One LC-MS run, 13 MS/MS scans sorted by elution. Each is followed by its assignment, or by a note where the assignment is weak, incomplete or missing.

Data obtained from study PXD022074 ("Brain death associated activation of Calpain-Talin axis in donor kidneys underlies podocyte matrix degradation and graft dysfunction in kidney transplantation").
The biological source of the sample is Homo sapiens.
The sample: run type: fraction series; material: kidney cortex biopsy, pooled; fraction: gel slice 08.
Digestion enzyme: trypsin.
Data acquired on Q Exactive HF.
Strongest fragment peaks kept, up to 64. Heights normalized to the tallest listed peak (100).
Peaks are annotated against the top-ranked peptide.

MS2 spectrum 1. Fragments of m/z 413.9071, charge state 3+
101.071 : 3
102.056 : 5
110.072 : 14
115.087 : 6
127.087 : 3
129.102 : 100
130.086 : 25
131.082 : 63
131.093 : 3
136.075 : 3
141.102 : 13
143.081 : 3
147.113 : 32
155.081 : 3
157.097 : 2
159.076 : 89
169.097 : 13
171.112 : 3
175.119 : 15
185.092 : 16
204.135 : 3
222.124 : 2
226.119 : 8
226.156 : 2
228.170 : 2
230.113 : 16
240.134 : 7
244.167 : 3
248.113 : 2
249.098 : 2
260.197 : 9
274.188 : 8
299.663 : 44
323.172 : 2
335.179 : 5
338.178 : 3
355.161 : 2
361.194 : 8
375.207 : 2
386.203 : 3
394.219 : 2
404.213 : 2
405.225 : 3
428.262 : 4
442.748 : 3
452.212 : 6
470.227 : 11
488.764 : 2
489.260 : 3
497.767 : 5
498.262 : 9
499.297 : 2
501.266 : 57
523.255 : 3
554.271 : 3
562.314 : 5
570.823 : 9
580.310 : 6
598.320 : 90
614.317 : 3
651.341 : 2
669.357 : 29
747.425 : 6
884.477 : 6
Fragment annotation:
| m/z | ion |
|---|---|
| 101.071 | Imm-Q |
| 102.056 | Imm-E |
| 110.072 | Imm-H |
| 129.102 | y1-H2O |
| 130.086 | y1-NH3 |
| 147.113 | y1 |
| 228.170 | b2 |
| 260.197 | y2 |
| 442.748 | y7++ |
| 497.767 | y8-H2O++ |
| 498.262 | y8-NH3++ |
| 562.314 | y9-NH3++ |
| 570.823 | y9++ |
| 747.425 | y6 |
| 884.477 | y7 |
Peptide call: VKQHTKEELK
How sure: confident, 99%
Precursor error: +1.0 ppm
From protein: Ubiquitin-protein ligase E3A (UBE3A, Q05086)
Protein's organism: Homo sapiens
Order taken from the database: T5-E8

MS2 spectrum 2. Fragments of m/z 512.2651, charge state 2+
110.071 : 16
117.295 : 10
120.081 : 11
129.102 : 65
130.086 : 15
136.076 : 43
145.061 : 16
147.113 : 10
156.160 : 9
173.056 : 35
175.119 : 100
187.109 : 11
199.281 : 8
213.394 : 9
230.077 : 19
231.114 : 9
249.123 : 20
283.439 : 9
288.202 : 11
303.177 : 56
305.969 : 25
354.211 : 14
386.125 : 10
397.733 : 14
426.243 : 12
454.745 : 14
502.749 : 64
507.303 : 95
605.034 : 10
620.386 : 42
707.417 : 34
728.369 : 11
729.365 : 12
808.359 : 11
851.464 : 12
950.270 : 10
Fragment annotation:
| m/z | ion |
|---|---|
| 120.081 | Imm-F |
| 145.061 | a2 |
| 173.056 | b2 |
| 175.119 | y1 |
| 230.077 | b3 |
| 354.211 | y6++ |
| 386.125 | b5-H2O |
| 397.733 | y7++ |
| 426.243 | y8++ |
| 454.745 | y9++ |
| 507.303 | y4 |
| 620.386 | y5 |
| 707.417 | y6 |
| 851.464 | y8 |
Peptide call: DGGSSLGFKR
How sure: confident, 99%
Precursor error: +1.1 ppm
From protein: Insulin receptor (INSR, P06213)
Protein's organism: Homo sapiens
Order taken from the database: G7-K9

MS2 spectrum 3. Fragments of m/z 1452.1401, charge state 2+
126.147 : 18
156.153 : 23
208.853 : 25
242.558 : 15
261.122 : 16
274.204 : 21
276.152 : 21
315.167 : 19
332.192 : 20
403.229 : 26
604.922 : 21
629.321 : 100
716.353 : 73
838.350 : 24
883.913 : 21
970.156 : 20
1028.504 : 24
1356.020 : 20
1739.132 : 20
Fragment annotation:
| m/z | ion |
|---|---|
| 261.122 | internal PY |
| 315.167 | y3-NH3 |
| 332.192 | y3 |
| 403.229 | y4 |
| 629.321 | y6 |
| 716.353 | y7 |
| 838.350 | b7 |
| 1028.504 | y11 |
Peptide call: LGEDPYYTENGGGQGYSSGPGTSPEAQGK
How sure: tentative, 60%

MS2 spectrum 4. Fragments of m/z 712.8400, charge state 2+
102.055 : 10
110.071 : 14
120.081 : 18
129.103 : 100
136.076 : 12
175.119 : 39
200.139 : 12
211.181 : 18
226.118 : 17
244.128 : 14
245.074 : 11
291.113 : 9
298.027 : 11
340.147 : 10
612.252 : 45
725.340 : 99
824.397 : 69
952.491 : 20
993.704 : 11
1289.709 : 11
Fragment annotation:
| m/z | ion |
|---|---|
| 102.055 | a1 |
| 136.076 | Imm-Y |
| 175.119 | y1 |
| 244.128 | internal DK |
| 245.074 | b2 |
| 340.147 | b3-H2O |
| 612.252 | y4 |
| 725.340 | y5 |
| 824.397 | y6 |
| 952.491 | y7 |
Peptide call: EDLDKVLNYC[Carbamidomethyl]R
How sure: fairly confident, 90%
Precursor error: -7.8 ppm
From protein: Transportin-3 (TNPO3, Q9Y5L0)
Protein's organism: Homo sapiens
Order taken from the database: E1-D2, L3-D4, N8-C10

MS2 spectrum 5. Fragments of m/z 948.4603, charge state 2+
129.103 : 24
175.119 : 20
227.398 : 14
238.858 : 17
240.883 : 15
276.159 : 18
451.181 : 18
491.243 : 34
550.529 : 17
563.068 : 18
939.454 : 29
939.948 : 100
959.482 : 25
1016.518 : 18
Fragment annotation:
| m/z | ion |
|---|---|
| 129.103 | y1-H2O |
| 276.159 | y2 |
| 491.243 | y4 |
| 939.454 | p-H2O++ |
| 939.948 | p-NH3++ |
| 959.482 | b8 |
| 1016.518 | b9 |
Peptide call: QERDGLLFGPYESQEK
How sure: fairly confident, 90%
Precursor error: -0.0 ppm
From protein: Dimethylglycine dehydrogenase, mitochondrial (DMGDH, Q9UI17)
Protein's organism: Homo sapiens
Order taken from the database: Q1-F8, P10-E12, S13-Q14, E15-K16

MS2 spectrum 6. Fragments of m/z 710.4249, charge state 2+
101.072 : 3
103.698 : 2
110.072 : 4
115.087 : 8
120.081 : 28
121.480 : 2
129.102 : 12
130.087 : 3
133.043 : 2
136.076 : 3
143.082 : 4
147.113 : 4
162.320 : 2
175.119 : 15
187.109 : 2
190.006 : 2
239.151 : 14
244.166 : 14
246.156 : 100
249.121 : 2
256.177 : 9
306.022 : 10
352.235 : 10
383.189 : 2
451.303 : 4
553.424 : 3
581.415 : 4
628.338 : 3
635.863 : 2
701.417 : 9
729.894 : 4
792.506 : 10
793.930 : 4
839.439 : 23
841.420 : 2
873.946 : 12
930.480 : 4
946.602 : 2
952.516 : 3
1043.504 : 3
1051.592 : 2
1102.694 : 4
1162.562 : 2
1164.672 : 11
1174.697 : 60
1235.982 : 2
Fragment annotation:
| m/z | ion |
|---|---|
| 175.119 | y1 |
| 239.151 | b2-NH3 |
| 246.156 | y2 |
| 256.177 | b2 |
| 352.235 | b3-NH3 |
| 451.303 | b4-NH3 |
| 581.415 | b5 |
| 628.338 | y6 |
| 701.417 | p-H2O++ |
| 792.506 | b7 |
| 839.439 | y8 |
| 952.516 | y9 |
| 1051.592 | y10 |
| 1164.672 | y11 |
| 1174.697 | b11 |
Peptide call: VRLVLPNPGLDAR
How sure: confident, 99%
Precursor error: -0.4 ppm
From protein: Sodium-dependent neutral amino acid transporter B(0)AT1 (SLC6A19, Q695T7)
Protein's organism: Homo sapiens
Order taken from the database: V1-R2, P6-N7, P8-D11

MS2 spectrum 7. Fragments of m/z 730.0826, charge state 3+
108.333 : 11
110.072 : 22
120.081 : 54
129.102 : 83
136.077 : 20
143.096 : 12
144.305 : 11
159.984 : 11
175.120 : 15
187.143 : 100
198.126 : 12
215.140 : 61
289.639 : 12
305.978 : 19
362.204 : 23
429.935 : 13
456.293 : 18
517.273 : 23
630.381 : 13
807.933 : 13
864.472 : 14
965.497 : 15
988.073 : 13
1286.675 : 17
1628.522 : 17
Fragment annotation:
| m/z | ion |
|---|---|
| 120.081 | Imm-F |
| 175.120 | y1 |
| 187.143 | a2 |
| 215.140 | b2 |
| 362.204 | b3 |
| 517.273 | y5 |
| 807.933 | y15++ |
| 864.472 | y16++ |
| 1286.675 | y12 |
Peptide call: TIFVLTKVDLAEKNVASPSR
How sure: fairly confident, 90%
Precursor error: -0.2 ppm
From protein: Dynamin-like GTPase OPA1, mitochondrial (OPA1, O60313)
Protein's organism: Homo sapiens
Order taken from the database: T1-I2, T6-V8, D9-V15, A16-S19

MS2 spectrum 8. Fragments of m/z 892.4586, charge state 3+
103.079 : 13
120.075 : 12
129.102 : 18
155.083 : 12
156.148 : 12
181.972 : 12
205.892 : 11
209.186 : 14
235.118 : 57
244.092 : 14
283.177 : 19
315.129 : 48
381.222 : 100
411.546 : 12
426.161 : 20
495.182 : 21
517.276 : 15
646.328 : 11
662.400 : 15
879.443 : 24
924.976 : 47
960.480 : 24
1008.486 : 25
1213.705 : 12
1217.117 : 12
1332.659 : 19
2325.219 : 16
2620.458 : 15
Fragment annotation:
| m/z | ion |
|---|---|
| 129.102 | y1-H2O |
| 155.083 | internal PG |
| 235.118 | internal PH |
| 244.092 | b2 |
| 283.177 | y5++ |
| 315.129 | b3 |
| 381.222 | y3 |
| 426.161 | b4-NH3 |
| 517.276 | internal PGKFS |
| 662.400 | y6 |
| 879.443 | y8 |
| 924.976 | y18++ |
| 960.480 | y19++ |
| 1008.486 | y9 |
| 1332.659 | y13 |
Peptide call: QDAQSLLAPGKFSPAGVEGC[Carbamidomethyl]PALPHK
How sure: fairly confident, 90%
Precursor error: +0.1 ppm
From protein: Alpha-aminoadipic semialdehyde synthase, mitochondrial (AASS, Q9UDR5)
Protein's organism: Homo sapiens
Order taken from the database: Q1-D2, Q4-L7, P9-S13, P14-V17, G19-C20, A22-L23, P24-K26

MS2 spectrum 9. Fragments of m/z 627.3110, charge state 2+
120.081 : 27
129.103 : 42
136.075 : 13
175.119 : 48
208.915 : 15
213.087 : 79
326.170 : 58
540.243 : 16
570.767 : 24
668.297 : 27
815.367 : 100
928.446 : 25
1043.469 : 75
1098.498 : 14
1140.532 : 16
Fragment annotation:
| m/z | ion |
|---|---|
| 120.081 | Imm-F |
| 136.075 | Imm-Y |
| 175.119 | y1 |
| 213.087 | internal PD |
| 326.170 | b3 |
| 540.243 | y4 |
| 570.767 | y9++ |
| 668.297 | y5 |
| 815.367 | y6 |
| 928.446 | y7 |
| 1043.469 | y8 |
| 1140.532 | y9 |
Peptide call: LPDIFQSYDR
How sure: confident, 99%
Precursor error: -1.1 ppm
Order taken from the database: S7-D9

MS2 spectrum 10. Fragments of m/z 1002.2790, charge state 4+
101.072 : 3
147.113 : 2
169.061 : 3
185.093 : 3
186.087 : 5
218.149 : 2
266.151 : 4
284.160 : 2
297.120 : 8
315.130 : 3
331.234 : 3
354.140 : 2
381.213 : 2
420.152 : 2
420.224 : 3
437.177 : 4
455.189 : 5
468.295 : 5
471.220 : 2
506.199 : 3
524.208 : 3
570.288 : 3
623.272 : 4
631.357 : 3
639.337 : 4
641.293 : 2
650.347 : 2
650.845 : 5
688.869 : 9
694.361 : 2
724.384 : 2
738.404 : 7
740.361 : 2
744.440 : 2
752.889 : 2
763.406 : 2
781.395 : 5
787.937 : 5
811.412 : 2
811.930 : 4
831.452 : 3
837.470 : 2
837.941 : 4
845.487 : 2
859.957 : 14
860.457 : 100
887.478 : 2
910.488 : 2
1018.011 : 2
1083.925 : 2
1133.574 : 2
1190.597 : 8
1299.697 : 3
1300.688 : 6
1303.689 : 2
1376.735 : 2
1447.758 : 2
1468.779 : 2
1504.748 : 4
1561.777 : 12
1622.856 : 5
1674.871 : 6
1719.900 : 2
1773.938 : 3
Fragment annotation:
| m/z | ion |
|---|---|
| 101.072 | Imm-Q |
| 147.113 | y1 |
| 169.061 | b2-H2O |
| 218.149 | y2 |
| 297.120 | b3-H2O |
| 315.130 | b3 |
| 331.234 | y3 |
| 354.140 | b4-H2O |
| 455.189 | b5-H2O |
| 468.295 | y4 |
| 471.220 | internal PSTAN |
| 570.288 | internal PSTANV |
| 631.357 | y5 |
| 641.293 | b7-H2O |
| 724.384 | y13++ |
| 740.361 | b8-H2O |
| 744.440 | y6 |
| 752.889 | y14++ |
| 781.395 | y15++ |
| 837.941 | y16++ |
| 845.487 | y7 |
| 887.478 | y17++ |
| 1018.011 | b21++ |
| 1133.574 | y9 |
| 1190.597 | y10 |
| 1299.697 | b28-H2O++ |
| 1303.689 | y11 |
| 1447.758 | y13 |
| 1504.748 | y14 |
| 1561.777 | y15 |
| 1674.871 | y16 |
| 1773.938 | y17 |
Peptide call: EGQGTSVVAQGPSRPLPSTANVVVIGGGSLGC[Carbamidomethyl]QTLYHLAK
How sure: fairly confident, 90%
Precursor error: +3.2 ppm
From protein: Sarcosine dehydrogenase, mitochondrial (SARDH, Q9UL12)
Protein's organism: Homo sapiens
Order taken from the database: E1-Q3, G4-N21, G28-S29, C32-Q33

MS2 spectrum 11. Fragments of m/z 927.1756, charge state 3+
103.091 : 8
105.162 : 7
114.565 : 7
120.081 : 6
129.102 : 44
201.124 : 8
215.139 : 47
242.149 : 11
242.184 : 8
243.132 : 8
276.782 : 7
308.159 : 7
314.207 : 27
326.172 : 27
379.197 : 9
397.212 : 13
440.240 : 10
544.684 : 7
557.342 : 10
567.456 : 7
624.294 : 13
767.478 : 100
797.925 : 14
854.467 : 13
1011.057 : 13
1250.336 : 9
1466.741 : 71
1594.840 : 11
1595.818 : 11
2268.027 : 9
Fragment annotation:
| m/z | ion |
|---|---|
| 201.124 | internal SI |
| 215.139 | a2 |
| 242.184 | internal IK |
| 243.132 | b2 |
| 314.207 | internal SIL |
| 326.172 | b3-H2O |
| 397.212 | b4-H2O |
| 557.342 | y5 |
| 767.478 | y7 |
| 797.925 | y14++ |
| 854.467 | y15++ |
| 1011.057 | y18++ |
| 1466.741 | y13 |
| 1594.840 | y14 |
Peptide call: EITASSAVSILIKPEQETDPLPVVSR
How sure: fairly confident, 90%
Precursor error: +1.3 ppm
From protein: Sorting nexin-29 (SNX29, Q8TEQ0)
Protein's organism: Homo sapiens
Order taken from the database: E1-I2, T3-V8, S9-L11, P14-D19, P20-L21, P22-R26

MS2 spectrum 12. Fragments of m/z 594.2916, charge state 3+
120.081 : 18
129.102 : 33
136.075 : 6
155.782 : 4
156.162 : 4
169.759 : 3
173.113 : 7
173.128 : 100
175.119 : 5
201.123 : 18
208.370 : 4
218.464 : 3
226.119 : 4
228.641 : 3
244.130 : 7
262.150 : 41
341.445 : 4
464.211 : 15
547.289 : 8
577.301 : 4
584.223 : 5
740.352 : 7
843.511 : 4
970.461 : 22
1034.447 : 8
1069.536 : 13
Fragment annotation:
| m/z | ion |
|---|---|
| 120.081 | Imm-F |
| 136.075 | Imm-Y |
| 173.128 | a2 |
| 175.119 | y1 |
| 201.123 | b2 |
| 244.130 | internal DK |
| 262.150 | y2 |
| 464.211 | y4 |
| 577.301 | y5 |
| 740.352 | y6 |
| 970.461 | y8-CH4SO |
| 1034.447 | y8 |
| 1069.536 | y9-CH4SO |
Peptide call: SLGFDKVFM[Oxidation]YLSDSR
How sure: confident, 99%
Precursor error: +1.6 ppm
From protein: Uromodulin (UMOD, P07911)
Protein's organism: Homo sapiens
Order taken from the database: S1-L2, G3-V7, F8-M9, S12-D13

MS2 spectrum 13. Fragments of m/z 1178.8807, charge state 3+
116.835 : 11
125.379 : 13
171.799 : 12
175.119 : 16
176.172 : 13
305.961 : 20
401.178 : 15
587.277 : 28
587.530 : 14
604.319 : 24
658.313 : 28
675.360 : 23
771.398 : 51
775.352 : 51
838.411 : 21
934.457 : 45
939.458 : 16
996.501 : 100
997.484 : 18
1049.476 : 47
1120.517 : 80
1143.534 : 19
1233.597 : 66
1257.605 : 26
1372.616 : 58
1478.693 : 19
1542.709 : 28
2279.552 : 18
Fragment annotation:
| m/z | ion |
|---|---|
| 175.119 | y1 |
| 401.178 | b3 |
| 587.277 | b5 |
| 604.319 | y5 |
| 658.313 | b6 |
| 675.360 | y6 |
| 771.398 | b7 |
| 775.352 | b14++ |
| 838.411 | y7 |
| 934.457 | b8 |
| 939.458 | y8 |
| 996.501 | y9 |
| 1049.476 | b9 |
| 1120.517 | b10 |
| 1143.534 | y10 |
| 1233.597 | b11 |
| 1257.605 | y11 |
| 1372.616 | y12 |
| 1478.693 | b13 |
| 1542.709 | y14 |
Peptide call: REDSVALYDAIMNAGQEEGIDNFGTYAMNALR
How sure: confident, 99%
Precursor error: +0.3 ppm
From protein: Dimethylglycine dehydrogenase, mitochondrial (DMGDH, Q9UI17)
Protein's organism: Homo sapiens
Order taken from the database: R1-D3, S4-V5, M12-N13, G15-E18, G19-I20, M28-L31